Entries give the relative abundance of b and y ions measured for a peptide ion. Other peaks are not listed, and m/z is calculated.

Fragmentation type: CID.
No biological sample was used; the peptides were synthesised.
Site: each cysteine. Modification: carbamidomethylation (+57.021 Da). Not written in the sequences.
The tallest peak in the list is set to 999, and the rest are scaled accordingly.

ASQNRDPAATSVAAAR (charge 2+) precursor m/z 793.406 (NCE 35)
317.1932 10 y3
388.2303 10 y4
487.2987 10 y5
557.2791 60 b5
574.3307 40 y6
593.3204 20 y12 2+
672.3060 729 b6
675.3784 40 y7
706.3499 20 b15 2+
714.3711 90 y14 2+
746.4155 40 y8
757.8871 20 y15 2+
769.3588 20 b7
817.4526 20 y9
840.3959 20 b8
911.4330 30 b9
914.5054 999 y10
1012.4807 40 b10
1029.5323 100 y11
1099.5127 20 b11
1198.5811 40 b12
1269.6182 40 b13
1340.6553 20 b14
1411.6924 70 b15

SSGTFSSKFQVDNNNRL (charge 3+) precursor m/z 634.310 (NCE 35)
288.2030 40 y2
315.6695 20 y5 2+
333.1405 80 b4
373.1830 40 y6 2+
402.2459 40 y3
422.7172 50 y7 2+
465.2218 20 b9 2+
480.2089 60 b5
486.7465 40 y8 2+
516.2889 70 y4
529.2511 130 b10 2+
560.2807 130 y9 2+
567.2409 50 b6
578.7853 140 b11 2+
624.3282 70 y10 2+
630.3318 10 y5
654.2729 20 b7
667.8442 310 y11 2+
693.3203 50 b13 2+
711.3602 839 y12 2+
745.3588 300 y6
750.3417 40 b14 2+
782.3679 30 b8
784.8944 999 y13 2+
807.3632 20 b15 2+
835.4183 190 y14 2+
844.4272 170 y7
863.9290 659 y15 2+
885.4137 90 b16 2+
907.4450 20 y16 2+
929.4363 30 b9
972.4857 10 y8
1057.4949 40 b10
1156.5634 20 b11

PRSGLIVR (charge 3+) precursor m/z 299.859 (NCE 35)
137.5973 21 y2 2+
175.1190 94 y1
194.1394 302 y3 2+
199.6110 42 b4 2+
250.6814 31 y4 2+
254.1611 52 b2
256.1530 312 b5 2+
274.1874 999 y2
312.6950 83 b6 2+
322.7081 21 y6 2+
341.1932 10 b3
362.2292 10 b7 2+
387.2714 593 y3
398.2146 167 b4
400.7587 83 y7 2+
500.3555 10 y4
511.2987 551 b5

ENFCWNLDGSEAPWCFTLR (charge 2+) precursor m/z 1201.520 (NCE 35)
389.2507 20 y3
536.3191 40 y4
696.3497 90 y5
737.2712 20 b5
833.3881 20 y14 2+
851.3141 20 b6
882.4291 30 y6
964.3982 40 b7
979.4818 999 y7
1006.4431 20 y16 2+
1050.5189 290 y8
1079.4250 90 b8
1136.4465 20 b9
1179.5615 100 y9
1223.4786 20 b10
1266.5936 60 y10
1323.6150 240 y11
1352.5212 80 b11
1423.5583 250 b12
1438.6420 220 y12
1551.7261 80 y13
1665.7689 120 y14
1706.6904 30 b14
1851.8483 40 y15

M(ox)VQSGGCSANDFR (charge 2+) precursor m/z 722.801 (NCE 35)
247.1111 130 b2
322.1874 509 y2
375.1697 310 b3
437.2143 160 y3
462.2017 130 b4
463.6929 30 y8 2+
492.2036 10 y9 2+
519.2231 50 b5
535.7196 10 y10 2+
551.2573 340 y4
576.2446 60 b6
599.7489 410 y11 2+
622.2944 210 y5
649.2831 30 y12 2+
709.3264 410 y6
736.2753 80 b7
823.3073 50 b8
869.3571 220 y7
894.3444 130 b9
926.3785 370 y8
983.4000 649 y9
1008.3873 90 b10
1070.4320 999 y10
1123.4143 310 b11
1198.4906 440 y11
1270.4827 80 b12
1297.5590 10 y12

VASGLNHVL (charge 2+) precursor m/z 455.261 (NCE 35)
132.1019 20 y1
171.1128 290 b2
231.1703 30 y2
258.1448 80 b3
298.1818 10 y5 2+
315.1663 20 b4
326.6925 20 y6 2+
340.1797 30 b7 2+
368.2292 40 y3
370.2085 260 y7 2+
389.7140 380 b8 2+
405.7271 50 y8 2+
428.2504 90 b5
482.2722 170 y4
542.2933 20 b6
595.3562 70 y5
652.3777 150 y6
679.3522 50 b7
739.4097 999 y7
778.4206 160 b8
810.4468 90 y8

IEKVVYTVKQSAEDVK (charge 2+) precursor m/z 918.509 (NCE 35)
361.2082 80 y3
371.2289 60 b3
452.7404 160 y8 2+
470.2973 400 b4
490.2508 110 y4
502.2746 10 y9 2+
552.7984 20 y10 2+
561.2878 90 y5
569.3657 300 b5
594.8530 10 b10 2+
634.3301 20 y11 2+
648.3199 250 y6
673.8876 30 b12 2+
683.8643 80 y12 2+
732.4291 240 b6
733.3985 210 y13 2+
738.4089 50 b13 2+
776.3785 280 y7
795.9223 500 b14 2+
797.4460 729 y14 2+
833.4767 160 b7
845.4565 609 b15 2+
861.9673 90 y15 2+
904.4734 420 y8
932.5452 300 b8
1003.5419 330 y9
1060.6401 140 b9
1104.5895 649 y10
1188.6987 150 b10
1267.6528 999 y11
1275.7307 80 b11
1346.7678 80 b12
1366.7213 739 y12
1465.7897 250 y13
1475.8104 120 b13
1590.8374 440 b14
1593.8846 40 y14
1689.9058 60 b15

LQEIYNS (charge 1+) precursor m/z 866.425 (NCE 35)
371.1925 390 b3
383.1561 40 y3
484.2766 649 b4
496.2402 110 y4
625.2828 450 y5
647.3399 999 b5
753.3414 60 y6
761.3828 829 b6

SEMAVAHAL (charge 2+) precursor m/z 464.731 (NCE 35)
203.1390 50 y2
217.0819 529 b2
340.1979 130 y3
348.1224 220 b3
356.6942 260 y7 2+
363.6656 10 b7 2+
399.1842 60 b8 2+
411.2350 569 y4
419.1595 280 b4
421.2155 20 y8 2+
510.3035 470 y5
518.2279 280 b5
581.3406 549 y6
589.2650 70 b6
712.3810 999 y7
726.3239 70 b7
797.3610 80 b8

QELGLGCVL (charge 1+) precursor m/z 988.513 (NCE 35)
371.1925 40 b3
391.2010 40 y3
428.2140 20 b4
448.2224 70 y4
541.2980 170 b5
561.3065 90 y5
598.3195 390 b6
618.3279 440 y6
731.4120 809 y7
758.3502 290 b7
857.4186 999 b8
860.4546 20 y8

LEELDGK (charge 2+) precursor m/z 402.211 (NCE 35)
204.1343 180 y2
243.1339 480 b2
319.1612 40 y3
372.1765 60 b3
432.2453 90 y4
485.2606 20 b4
561.2878 999 y5
600.2875 170 b5
690.3304 160 y6